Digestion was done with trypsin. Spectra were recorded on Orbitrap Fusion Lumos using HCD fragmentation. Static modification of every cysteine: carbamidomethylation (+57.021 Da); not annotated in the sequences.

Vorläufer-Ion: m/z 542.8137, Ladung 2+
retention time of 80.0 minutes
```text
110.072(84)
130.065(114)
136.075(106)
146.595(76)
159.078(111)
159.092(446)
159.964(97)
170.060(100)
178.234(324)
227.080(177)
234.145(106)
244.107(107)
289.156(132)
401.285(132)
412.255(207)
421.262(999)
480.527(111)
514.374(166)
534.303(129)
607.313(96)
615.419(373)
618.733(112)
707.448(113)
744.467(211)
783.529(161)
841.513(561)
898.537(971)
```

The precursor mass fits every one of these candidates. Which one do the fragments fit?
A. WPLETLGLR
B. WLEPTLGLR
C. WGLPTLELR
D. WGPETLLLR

D, i.e. WGPETLLLR. The b and y ions that match come to 1 for A, 1 for B, 4 for C and 8 for D.

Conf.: 0.99
Annotation: imm(W) 159.09 | b2 244.11 | y3 401.29 | y7-H2O++ 412.26 | y7++ 421.26 | y4 514.37 | precursor-NH3++ 534.30 | y5 615.42 | y6 744.47 | y7 841.51 | y8 898.54